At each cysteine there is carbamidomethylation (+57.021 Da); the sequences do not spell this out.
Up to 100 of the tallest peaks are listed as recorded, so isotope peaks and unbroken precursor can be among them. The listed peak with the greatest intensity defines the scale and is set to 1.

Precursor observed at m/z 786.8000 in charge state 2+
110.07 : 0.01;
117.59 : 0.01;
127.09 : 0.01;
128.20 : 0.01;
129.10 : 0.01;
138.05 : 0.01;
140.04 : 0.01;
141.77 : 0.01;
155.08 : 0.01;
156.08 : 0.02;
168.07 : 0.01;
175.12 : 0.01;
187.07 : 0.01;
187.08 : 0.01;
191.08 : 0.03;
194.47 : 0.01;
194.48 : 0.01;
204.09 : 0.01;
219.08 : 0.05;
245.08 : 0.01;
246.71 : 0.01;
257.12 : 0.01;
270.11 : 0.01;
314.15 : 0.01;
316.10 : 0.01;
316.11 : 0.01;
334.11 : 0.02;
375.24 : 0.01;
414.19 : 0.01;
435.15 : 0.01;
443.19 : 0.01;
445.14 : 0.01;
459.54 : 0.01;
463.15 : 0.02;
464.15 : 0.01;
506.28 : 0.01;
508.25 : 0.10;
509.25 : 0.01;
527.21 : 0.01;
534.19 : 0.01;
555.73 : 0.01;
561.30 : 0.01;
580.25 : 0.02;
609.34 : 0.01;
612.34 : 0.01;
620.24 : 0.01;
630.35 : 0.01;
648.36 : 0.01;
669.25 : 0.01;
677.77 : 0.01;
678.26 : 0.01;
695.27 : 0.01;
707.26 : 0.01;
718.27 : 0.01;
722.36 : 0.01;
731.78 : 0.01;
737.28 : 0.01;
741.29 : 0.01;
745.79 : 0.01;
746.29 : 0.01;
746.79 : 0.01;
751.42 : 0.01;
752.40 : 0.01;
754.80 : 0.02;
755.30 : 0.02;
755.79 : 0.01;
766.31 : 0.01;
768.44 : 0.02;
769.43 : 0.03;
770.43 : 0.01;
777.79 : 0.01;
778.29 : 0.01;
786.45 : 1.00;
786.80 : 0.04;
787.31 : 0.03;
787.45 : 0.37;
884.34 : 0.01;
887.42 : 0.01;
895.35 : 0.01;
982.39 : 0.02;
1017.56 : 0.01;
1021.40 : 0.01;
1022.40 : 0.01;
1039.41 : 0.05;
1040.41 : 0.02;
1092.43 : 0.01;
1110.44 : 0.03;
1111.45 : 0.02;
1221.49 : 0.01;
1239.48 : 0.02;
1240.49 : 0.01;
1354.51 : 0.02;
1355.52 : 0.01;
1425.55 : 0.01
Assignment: M[Oxidation]ADEAGSEADHEGTH 0.99
Modified residues: oxidation on M1
Molecular formula: C60H89N19O29S
Precursor mass error: +3.8 ppm
Bonds covered: 14 of 14
Protein: Fibrinogen alpha chain (FGA, P02671)
Protein positions: 603-617
Species: Homo sapiens
Residues whose order the peaks leave open: none
Ions assigned: 156.08 [y1], 257.12 [y2], 314.15 [y3], 443.19 [y4], 580.25 [y5], 695.27 [y6], 766.31 [y7], 895.35 [y8], 982.39 [y9], 1039.41 [y10], 1110.44 [y11], 555.73 [y11^2+], 1239.48 [y12], 620.24 [y12^2+], 1354.51 [y13], 677.77 [y13^2+], 1425.55 [y14], 219.08 [b2], 334.11 [b3], 463.15 [b4], 534.19 [b5], 1021.40 [y10-H2O], 1092.43 [y11-H2O], 1221.49 [y12-H2O], 155.08 [b2-CH4SO], 270.11 [b3-CH4SO], 316.10 [b3-H2O], 445.14 [b4-H2O], 527.21 [b6-CH4SO], 191.08 [a2], 435.15 [a4], 754.80 [prec-CH4SO^2+], 777.79 [prec-H2O^2+], 786.80 [prec^2+], 187.07 [int. AD], 245.08 [int. DE], 316.11 [int. ADE], 110.07 [imm H], 464.15 [b4 isotope], 678.26 [y13^2+ isotope], 755.30 [prec-CH4SO^2+ isotope], 755.79 [prec-CH4SO^2+ 2nd isotope], 1022.40 [y10-H2O isotope], 1040.41 [y10 isotope], 1111.45 [y11 isotope], 1240.49 [y12 isotope], 1355.52 [y13 isotope]

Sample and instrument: The biological material was derived from Homo sapiens. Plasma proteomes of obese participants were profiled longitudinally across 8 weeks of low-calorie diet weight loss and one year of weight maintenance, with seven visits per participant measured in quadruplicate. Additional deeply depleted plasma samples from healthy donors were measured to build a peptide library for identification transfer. Recorded for this sample: material: blood plasma; clinical group: obesity; extract: undepleted plasma digest. The fragments were produced by HCD.